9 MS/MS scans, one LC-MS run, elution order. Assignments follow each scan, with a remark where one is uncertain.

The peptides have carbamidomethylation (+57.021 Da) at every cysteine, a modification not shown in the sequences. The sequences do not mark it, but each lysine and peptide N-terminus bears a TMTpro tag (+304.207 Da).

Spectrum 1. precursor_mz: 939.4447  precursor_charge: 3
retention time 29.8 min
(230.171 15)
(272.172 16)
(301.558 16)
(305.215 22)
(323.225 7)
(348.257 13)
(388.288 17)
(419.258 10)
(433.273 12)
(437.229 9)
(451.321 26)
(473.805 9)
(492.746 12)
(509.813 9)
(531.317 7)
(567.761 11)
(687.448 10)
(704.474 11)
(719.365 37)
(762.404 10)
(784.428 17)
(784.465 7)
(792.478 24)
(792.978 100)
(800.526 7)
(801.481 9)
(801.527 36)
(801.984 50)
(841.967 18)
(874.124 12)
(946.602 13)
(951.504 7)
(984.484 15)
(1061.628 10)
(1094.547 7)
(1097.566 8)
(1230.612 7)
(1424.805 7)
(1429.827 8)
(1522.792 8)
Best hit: QGGGDHQIHS(+79.97)AS(+79.97)DDEIPRK via the M+1 peak
Assignment confidence: very likely, 90%
Lower-ranked matches: n/a
Interpreted peaks:
ion	m/z
whole tag	305.215
b1	433.273
y1	451.321
y5²⁺	473.805
b7²⁺	492.746
y6²⁺	531.317
y3-NH3	687.448
y3	704.474
b5	719.365
y4-NH3	800.526
y4-NH3 isotope	801.527
y5	946.602
b7	984.484
y6	1061.628
b8	1097.566

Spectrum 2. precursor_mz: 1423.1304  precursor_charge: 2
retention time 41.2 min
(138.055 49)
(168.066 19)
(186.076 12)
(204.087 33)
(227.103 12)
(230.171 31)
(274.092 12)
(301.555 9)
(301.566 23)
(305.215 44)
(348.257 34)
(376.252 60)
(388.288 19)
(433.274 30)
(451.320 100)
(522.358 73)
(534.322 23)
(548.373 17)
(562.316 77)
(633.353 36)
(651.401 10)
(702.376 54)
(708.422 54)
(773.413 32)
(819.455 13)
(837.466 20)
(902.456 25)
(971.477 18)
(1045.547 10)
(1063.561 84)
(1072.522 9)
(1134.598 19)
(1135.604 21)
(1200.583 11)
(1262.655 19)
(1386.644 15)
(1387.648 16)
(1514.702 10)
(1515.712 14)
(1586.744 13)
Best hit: AGEAS(+79.97)AES(+79.97)TGAADGAAPEEGEAK via the M+1 peak
Assignment confidence: toss-up, 60%
Lower-ranked matches: AGEAS(+79.97)AEST(+79.97)GAADGAAPEEGEAK via the M+1 peak (long shot, 35%)
The doubt is over which residue is modified.
Interpreted peaks, assuming the first:
ion	m/z
internal PE	227.103
whole tag	305.215
a1	348.257
b1	376.252
b2	433.274
y1	451.320
y2	522.358
a3	534.322
b3	562.316
b4	633.353
y3	651.401
b5-H3PO4	702.376
y4	708.422
b6-H3PO4	773.413
y5-H2O	819.455
y5	837.466
b7-H3PO4	902.456
y7-H2O	1045.547
y7	1063.561
y8	1134.598
y8 isotope	1135.604
y10	1262.655

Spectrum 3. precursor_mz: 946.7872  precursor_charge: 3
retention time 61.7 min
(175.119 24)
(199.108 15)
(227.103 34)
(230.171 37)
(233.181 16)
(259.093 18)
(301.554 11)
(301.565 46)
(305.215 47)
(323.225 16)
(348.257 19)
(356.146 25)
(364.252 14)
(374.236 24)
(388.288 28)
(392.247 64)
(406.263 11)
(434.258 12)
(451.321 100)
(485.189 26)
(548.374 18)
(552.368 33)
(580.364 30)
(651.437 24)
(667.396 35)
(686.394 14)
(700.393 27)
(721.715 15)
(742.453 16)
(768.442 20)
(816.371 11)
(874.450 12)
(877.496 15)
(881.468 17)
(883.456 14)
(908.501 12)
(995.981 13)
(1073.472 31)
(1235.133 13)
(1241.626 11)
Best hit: SPPRPS(+79.97)PGSLHY(+79.97)SDEDVTK via the M+1 peak
Assignment confidence: long shot, 35%
Lower-ranked matches: SPPRPS(+79.97)PGSLHYS(+79.97)DEDVTK via the M+1 peak (long shot, 35%); SPPRPSPGS(+79.97)LHY(+79.97)SDEDVTK via the M+1 peak (long shot, 10%); SPPRPSPGS(+79.97)LHYS(+79.97)DEDVTK via the M+1 peak (long shot, 5%); none of these (long shot, 15%)
The doubt is over which residue is modified.
Interpreted peaks, assuming the first:
ion	m/z
whole tag	305.215
a1	364.252
b1	392.247
y1	451.321
y2	552.368
y3	651.437
b11-H3PO4²⁺	700.393
b4	742.453
y5-H2O	877.496

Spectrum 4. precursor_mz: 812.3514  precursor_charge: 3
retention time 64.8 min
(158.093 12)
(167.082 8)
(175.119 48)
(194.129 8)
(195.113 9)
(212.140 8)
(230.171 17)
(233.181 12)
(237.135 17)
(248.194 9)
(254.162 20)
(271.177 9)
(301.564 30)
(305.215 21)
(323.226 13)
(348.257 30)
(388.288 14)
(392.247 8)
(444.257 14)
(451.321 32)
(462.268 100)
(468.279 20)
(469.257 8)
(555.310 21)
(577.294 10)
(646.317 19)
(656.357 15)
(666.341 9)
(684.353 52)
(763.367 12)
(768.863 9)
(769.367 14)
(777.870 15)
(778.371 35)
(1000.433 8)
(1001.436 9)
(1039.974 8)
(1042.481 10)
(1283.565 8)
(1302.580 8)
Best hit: YSEPRPWS(+79.97)STDS(+79.97)DSSLR via the M+1 peak
Assignment confidence: long shot, 35%
Lower-ranked matches: YSEPRPWSS(+79.97)TDS(+79.97)DSSLR via the M+1 peak (long shot, 35%); YSEPRPWSST(+79.97)DS(+79.97)DSSLR via the M+1 peak (long shot, 15%); none of these (long shot, 15%)
The doubt is over which residue is modified.
Interpreted peaks, assuming the first:
ion	m/z
y1-NH3	158.093
y1	175.119
internal PR	254.162
y2-NH3	271.177
whole tag	305.215
y4-H2O	444.257
y4	462.268
b1	468.279
b5²⁺	469.257
b2	555.310
y5	577.294
y6-H3PO4	646.317
a3	656.357
b3-H2O	666.341
b3	684.353

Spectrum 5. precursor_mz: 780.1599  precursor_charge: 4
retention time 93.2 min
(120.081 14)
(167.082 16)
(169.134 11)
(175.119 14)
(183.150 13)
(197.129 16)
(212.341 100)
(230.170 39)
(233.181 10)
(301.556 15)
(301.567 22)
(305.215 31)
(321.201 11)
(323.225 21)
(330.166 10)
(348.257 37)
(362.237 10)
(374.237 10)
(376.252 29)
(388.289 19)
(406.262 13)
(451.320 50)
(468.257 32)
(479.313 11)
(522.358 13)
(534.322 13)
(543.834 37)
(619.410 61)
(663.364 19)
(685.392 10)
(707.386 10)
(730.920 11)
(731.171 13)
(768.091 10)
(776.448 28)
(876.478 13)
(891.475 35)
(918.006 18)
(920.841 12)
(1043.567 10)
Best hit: ASAELDIKDVS(+79.97)DERLS(+79.97)PAK via the M+1 peak
Assignment confidence: near certain, 99%
Lower-ranked matches: n/a
Interpreted peaks:
ion	m/z
whole tag	305.215
a1	348.257
b1	376.252
y1	451.320
y6-H3PO4²⁺	479.313
y2	522.358
b3	534.322
y7-H3PO4²⁺	543.834
y3	619.410
b4	663.364
b5	776.448
b6	891.475
b12-H3PO4²⁺	918.006

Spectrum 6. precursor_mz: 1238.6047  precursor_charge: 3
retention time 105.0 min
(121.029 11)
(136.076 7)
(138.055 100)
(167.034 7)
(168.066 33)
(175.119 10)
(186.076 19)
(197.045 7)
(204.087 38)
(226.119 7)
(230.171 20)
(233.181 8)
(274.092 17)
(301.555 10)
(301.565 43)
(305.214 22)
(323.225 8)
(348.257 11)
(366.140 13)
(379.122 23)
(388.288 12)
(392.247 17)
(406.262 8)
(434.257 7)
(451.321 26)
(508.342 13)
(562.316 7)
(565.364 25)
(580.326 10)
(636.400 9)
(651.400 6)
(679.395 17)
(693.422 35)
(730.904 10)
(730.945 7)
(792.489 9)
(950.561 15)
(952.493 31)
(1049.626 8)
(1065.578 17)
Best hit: STSVSGEIYTLEHNDGS(+79.97)QSDTAVGTVGAGGK via the M+1 peak
Assignment confidence: long shot, 20%
Lower-ranked matches: STSVSGEIYTLEHNDGSQS(+79.97)DTAVGTVGAGGK via the M+1 peak (long shot, 20%); STSVSGEIYT(+79.97)LEHNDGSQSDTAVGTVGAGGK via the M+1 peak (long shot, 20%); STSVSGEIYTLEHNDGSQSDT(+79.97)AVGTVGAGGK via the M+1 peak (long shot, 15%); none of these (long shot, 25%)
The doubt is over which residue is modified.
Interpreted peaks, assuming the first:
ion	m/z
Y immonium	136.076
whole tag	305.214
b1	392.247
y1	451.321
y2	508.342
b3-H2O	562.316
y3	565.364
b3	580.326
y4	636.400
a4	651.400
b4	679.395
y5	693.422
y6	792.489
y8	950.561
b7	952.493
y9	1049.626
b8	1065.578

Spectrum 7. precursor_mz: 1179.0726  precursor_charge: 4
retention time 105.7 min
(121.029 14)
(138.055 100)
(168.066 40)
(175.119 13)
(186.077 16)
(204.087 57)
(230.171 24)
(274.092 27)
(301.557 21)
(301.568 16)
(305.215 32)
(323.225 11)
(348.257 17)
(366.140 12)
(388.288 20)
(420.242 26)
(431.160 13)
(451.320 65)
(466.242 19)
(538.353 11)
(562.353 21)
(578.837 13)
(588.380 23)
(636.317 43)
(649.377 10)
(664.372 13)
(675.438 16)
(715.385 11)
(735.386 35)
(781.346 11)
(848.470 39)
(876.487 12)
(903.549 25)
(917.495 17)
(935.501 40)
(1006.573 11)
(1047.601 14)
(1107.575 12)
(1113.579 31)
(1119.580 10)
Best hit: DSEVLSPM(+15.99)ADES(+79.97)LAVSHKDSLEAS(+79.97)PVLEDNSSHK via the M+1 peak
Assignment confidence: long shot, 25%
Lower-ranked matches: DSEVLSPM(+15.99)ADESLAVS(+79.97)HKDSLEAS(+79.97)PVLEDNSSHK via the M+1 peak (long shot, 20%); DSEVLSPM(+15.99)ADESLAVSHKDS(+79.97)LEAS(+79.97)PVLEDNSSHK via the M+1 peak (long shot, 20%); DSEVLSPM(+15.99)ADES(+79.97)LAVS(+79.97)HKDSLEASPVLEDNSSHK via the M+1 peak (long shot, 5%); none of these (long shot, 30%)
The doubt is over which residue is modified.
Interpreted peaks, assuming the first:
ion	m/z
whole tag	305.215
b1	420.242
internal PM(+15.99)AD	431.160
y1	451.320
y2	588.380
b3	636.317
y10²⁺	715.385
b4	735.386
b5	848.470
y5	876.487
b6-H2O	917.495
b6	935.501

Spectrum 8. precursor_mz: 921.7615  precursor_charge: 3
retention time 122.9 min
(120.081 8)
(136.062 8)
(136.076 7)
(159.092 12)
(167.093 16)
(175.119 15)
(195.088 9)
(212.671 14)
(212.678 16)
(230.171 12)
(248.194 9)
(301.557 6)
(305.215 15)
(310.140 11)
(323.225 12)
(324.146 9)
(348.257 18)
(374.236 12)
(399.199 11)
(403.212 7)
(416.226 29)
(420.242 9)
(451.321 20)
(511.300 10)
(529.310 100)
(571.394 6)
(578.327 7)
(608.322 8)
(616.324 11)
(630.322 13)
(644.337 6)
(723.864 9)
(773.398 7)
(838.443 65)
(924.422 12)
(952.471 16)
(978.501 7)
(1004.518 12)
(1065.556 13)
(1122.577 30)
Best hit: S(+79.97)FGSGTELGHWVTT(+79.97)PPDIPGSR via the M+1 peak
Assignment confidence: likely, 75%
Lower-ranked matches: S(+79.97)FGSGTELGHWVT(+79.97)TPPDIPGSR via the M+1 peak (long shot, 15%)
The doubt is over which residue is modified.
Interpreted peaks, assuming the first:
ion	m/z
F immonium	120.081
W immonium	159.092
internal GH-CO	167.093
y1	175.119
internal GH	195.088
whole tag	305.215
internal PPD	310.140
internal HW	324.146
y4-NH3	399.199
y4	416.226
y5-H2O	511.300
y5	529.310
b3-H3PO4	578.327
b10-H3PO4²⁺	630.322
y6	644.337
y8	838.443
b7-H3PO4	952.471
b8-H3PO4	1065.556
b9-H3PO4	1122.577

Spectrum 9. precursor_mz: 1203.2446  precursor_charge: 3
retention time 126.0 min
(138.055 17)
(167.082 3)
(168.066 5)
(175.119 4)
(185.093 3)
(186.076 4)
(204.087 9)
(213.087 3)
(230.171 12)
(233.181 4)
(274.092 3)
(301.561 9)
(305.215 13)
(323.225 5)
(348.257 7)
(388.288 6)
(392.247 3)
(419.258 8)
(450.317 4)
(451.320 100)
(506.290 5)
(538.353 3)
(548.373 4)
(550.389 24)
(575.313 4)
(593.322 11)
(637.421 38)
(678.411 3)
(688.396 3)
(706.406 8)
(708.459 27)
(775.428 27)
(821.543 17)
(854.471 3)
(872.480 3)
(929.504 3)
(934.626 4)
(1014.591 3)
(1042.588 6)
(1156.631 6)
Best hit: NSSLS(+79.97)PGLNTSNGDGSETETTS(+79.97)AILASVK via the M+2 peak
Assignment confidence: long shot, 20%
Lower-ranked matches: NSSLS(+79.97)PGLNTSNGDGSETETT(+79.97)SAILASVK via the M+2 peak (long shot, 15%); NSSLS(+79.97)PGLNTSNGDGSETET(+79.97)TSAILASVK via the M+2 peak (long shot, 15%); NSSLS(+79.97)PGLNTS(+79.97)NGDGSETETTSAILASVK via the M+2 peak (long shot, 15%); none of these (long shot, 35%)
The doubt is over which residue is modified.
Interpreted peaks, assuming the first:
ion	m/z
whole tag	305.215
b1	419.258
y1	451.320
b2	506.290
y2	550.389
b3-H2O	575.313
b3	593.322
y3	637.421
a4	678.411
b4-H2O	688.396
b4	706.406
y4	708.459
b5-H3PO4	775.428
y5	821.543
b6-H3PO4	872.480
b7-H3PO4	929.504
y6	934.626
b8-H3PO4	1042.588
b9-H3PO4	1156.631

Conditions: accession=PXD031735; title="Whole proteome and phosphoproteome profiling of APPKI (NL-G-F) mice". Biological source: Mus musculus. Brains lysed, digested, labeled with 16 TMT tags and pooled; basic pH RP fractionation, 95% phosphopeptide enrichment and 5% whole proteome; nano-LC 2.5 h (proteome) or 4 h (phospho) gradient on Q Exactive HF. Recorded for this sample: material: brain. For digestion, trypsin was used. Instrument: Q Exactive HF; fragmentation: HCD.